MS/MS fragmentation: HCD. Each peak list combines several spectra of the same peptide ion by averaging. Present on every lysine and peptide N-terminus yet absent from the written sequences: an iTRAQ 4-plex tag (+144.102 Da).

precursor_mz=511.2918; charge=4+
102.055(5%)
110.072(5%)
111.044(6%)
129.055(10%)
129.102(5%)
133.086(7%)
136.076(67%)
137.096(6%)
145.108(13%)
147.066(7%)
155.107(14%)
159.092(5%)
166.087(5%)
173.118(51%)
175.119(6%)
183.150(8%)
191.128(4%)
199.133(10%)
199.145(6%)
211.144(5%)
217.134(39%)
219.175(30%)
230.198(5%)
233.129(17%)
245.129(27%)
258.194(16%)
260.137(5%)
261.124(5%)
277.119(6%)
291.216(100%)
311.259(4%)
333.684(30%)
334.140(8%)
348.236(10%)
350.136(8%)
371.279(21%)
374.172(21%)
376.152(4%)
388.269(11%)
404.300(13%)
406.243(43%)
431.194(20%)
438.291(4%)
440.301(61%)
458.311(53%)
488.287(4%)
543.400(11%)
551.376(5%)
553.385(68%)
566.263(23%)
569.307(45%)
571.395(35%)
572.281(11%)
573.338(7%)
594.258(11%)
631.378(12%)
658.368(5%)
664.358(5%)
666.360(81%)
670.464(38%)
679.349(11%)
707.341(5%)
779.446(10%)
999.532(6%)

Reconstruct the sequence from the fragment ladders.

Precursor m/z = 511.2918, charge = 4+, neutral mass = 2041.138 Da.

Series: y; read from: C-terminus; start: water plus a proton (19.018):
y1 291.216: +272.198 = K(+144.10)
y2 406.243: +115.027 = D
y3 569.307: +163.064 = Y
y4 666.360: +97.053 = P
y5 779.446: +113.086 = L/I
y7 999.532: +220.086 = possibly G + Y (order not shown)
Final y -> MH+: 1042.61 = residues not identified by this step

Start at 1.007 (a proton) and follow the b series from the N-terminus:
b1 258.194: +257.187 = L/I with the terminal +144.10
b2 371.279: +113.085 = L/I
b3 458.311: +87.032 = S
b4 571.395: +113.084 = L/I
b5 670.464: +99.069 = V

Given the precursor mass, the b ion at 670.464 and the y ion at 999.532 break bonds that are 373.16 apart: residues not identified by this step

These singly charged ions give only part of the sequence: LLSLV<373.16><220.086>LPYDK. Leu and Ile weigh the same, so both are written L.

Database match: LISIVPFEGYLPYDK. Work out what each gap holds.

373.16 = PFE (calculated 373.164)
220.086 = GY (calculated 220.085)
Peptide mass: 2041.138 Da (calculated).

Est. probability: 99%
Ion assignments: {"y1+": 291.216, "y2+": 406.243, "y3+": 569.307, "y4+": 666.360, "y4++": 333.684, "y5+": 779.446, "y7+": 999.532, "b1+": 258.194, "b2+": 371.279, "b3+": 458.311, "b4+": 571.395, "b5+": 670.464, "b3-H2O+": 440.301, "b4-H2O+": 553.385, "a1+": 230.198, "a4+": 543.400, "internal LP-CO": 183.150, "internal LP": 211.144, "internal PF-CO": 217.134, "internal PY-CO": 233.129, "internal PF": 245.129, "internal PY": 261.124, "internal FE": 277.119, "internal FEG": 334.140, "internal EGY": 350.136, "internal PFE": 374.172, "internal PYD": 376.152, "internal PFEG": 431.194, "internal PFEGY": 594.258, "internal PFEGYL": 707.341, "imm(E)": 102.055, "imm(Y)": 136.076, "whole tag": 145.108}